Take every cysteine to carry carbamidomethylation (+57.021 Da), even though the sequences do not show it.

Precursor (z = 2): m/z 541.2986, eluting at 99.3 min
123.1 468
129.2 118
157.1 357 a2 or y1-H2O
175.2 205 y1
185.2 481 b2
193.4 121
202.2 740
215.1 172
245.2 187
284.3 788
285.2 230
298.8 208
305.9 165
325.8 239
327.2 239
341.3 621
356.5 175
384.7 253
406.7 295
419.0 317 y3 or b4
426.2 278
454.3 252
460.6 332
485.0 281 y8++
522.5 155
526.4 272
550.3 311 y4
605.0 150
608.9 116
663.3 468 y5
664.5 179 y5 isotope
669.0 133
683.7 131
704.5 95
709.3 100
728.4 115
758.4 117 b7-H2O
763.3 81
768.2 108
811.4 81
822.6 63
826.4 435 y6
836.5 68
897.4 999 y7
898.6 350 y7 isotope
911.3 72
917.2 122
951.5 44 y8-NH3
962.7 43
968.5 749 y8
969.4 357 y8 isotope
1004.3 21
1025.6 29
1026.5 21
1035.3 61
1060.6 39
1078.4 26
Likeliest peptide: IAAYLMLMR - very high, 99%
Formula: C49H84N12O11S2; Theoretical neutral mass: 1080.5824 Da; Error: +0.2 ppm; Share of listed intensity explained: 41%; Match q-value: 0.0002; Organism: Danio rerio; Observed mass: 1080.583 Da; Order not fixed by the main ion series: M6-M8

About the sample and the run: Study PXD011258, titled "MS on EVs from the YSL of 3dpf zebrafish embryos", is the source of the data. The sample analysed here came from Danio rerio. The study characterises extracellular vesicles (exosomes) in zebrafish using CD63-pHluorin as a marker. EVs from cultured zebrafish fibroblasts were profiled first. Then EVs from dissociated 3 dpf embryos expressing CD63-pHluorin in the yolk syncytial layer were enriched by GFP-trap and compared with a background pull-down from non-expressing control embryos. The sample: material: extracellular vesicles. The digestion used trypsin. Instrument and fragmentation method: LTQ Orbitrap, HCD. Expect fragment mass errors of up to 0.5 m/z.